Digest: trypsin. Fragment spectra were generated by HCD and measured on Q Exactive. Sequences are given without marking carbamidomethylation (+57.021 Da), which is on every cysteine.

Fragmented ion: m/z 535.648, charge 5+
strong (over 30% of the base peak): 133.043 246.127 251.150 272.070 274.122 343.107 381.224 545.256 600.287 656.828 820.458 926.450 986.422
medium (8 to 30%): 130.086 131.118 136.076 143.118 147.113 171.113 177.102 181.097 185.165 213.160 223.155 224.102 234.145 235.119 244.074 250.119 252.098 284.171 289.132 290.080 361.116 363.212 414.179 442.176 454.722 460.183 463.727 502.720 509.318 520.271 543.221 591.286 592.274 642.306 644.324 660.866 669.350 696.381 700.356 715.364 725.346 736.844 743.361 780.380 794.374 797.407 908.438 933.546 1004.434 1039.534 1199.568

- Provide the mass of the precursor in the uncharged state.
  By the relation M = (m/z − 1.00728) × 5, M is 2673.204 Da.

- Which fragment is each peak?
  y1	147.113
y2	284.171
y3	381.224
y4	509.318
y5	669.350
y6	797.407
y7	926.450
y7++	463.727
y8	1039.534
y8++	520.271
y9	1199.568
y9++	600.287
y10++	656.828
y11++	736.844
b2	290.080
b3	361.116
b4	460.183
b9	1004.434
b9++	502.720
y1-NH3	130.086
y3-H2O	363.212
y6-NH3	780.380
y7-H2O	908.438
y7-H2O++	454.722
y9-H2O++	591.286
b2-H2O	272.070
b3-H2O	343.107
b4-H2O	442.176
b5-H2O	543.221
b9-H2O	986.422
int AV-CO	143.118
int AV	171.113
int PH	235.119
int CL-CO	246.127
int CL	274.122
int CK	289.132
C(cam) immonium	133.043

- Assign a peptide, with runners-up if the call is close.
  ECAVTEKGEPTCLCIEQCKPHK, 0.99

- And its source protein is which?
  Follistatin-related protein 1 (Fstl1, Q62356), residues 39 to 60.

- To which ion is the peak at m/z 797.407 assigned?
  The peak at m/z 797.407 belongs to y6, i.e. the last 6 residues (QCKPHK), charge 1+.

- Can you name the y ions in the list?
  y1, y2, y3, y4, y5, y6, y7, y8, y9, y10 and y11.

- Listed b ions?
  b2, b3, b4 and b9.